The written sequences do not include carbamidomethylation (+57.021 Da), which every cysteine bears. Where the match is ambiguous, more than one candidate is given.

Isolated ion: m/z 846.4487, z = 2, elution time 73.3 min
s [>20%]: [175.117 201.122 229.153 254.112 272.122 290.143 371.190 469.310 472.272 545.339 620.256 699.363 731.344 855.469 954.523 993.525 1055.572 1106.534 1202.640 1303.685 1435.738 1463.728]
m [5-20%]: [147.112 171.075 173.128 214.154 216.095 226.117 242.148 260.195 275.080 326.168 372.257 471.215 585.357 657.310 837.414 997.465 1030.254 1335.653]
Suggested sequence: STTVTFTVRPGTSQPI (90%)
Modified residues: none | Precursor error: -3.6 ppm | Bond coverage: 7 of 15 | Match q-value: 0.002 | Source protein: SH3 and multiple ankyrin repeat domains protein 2 (SHANK2, Q9UPX8) | Position in protein: 1673-1688 | Organism: Homo sapiens | Observed mass: 1690.883 Da | Order not shown by the fragments: S1-V4, P10-Q14, P15-I16
Assigned peaks: 171.075 [b2-H2O] | 173.128 [internal TV-CO] | 201.122 [internal TV] | 216.095 [internal SQ] | 226.117 [internal QP] | 229.153 [y2] | 272.122 [b3-H2O] | 371.190 [b4-H2O] | 471.215 [internal PGTSQ] | 699.363 [y7] | 837.414 [b8] | 855.469 [y8] | 954.523 [y9] | 993.525 [b9] | 1055.572 [y10] | 1202.640 [y11] | 1303.685 [y12] | 1435.738 [a14] | 1463.728 [b14]

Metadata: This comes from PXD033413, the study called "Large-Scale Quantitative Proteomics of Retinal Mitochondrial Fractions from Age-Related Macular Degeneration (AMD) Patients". Organism of origin: Homo sapiens. Conditions of this sample: material: retinal pigment epithelium, organelle-enriched fraction; clinical group: early AMD (Minnesota Grading System stage 2). For digestion, trypsin was used. Mass spectrometer used: Orbitrap Fusion Lumos.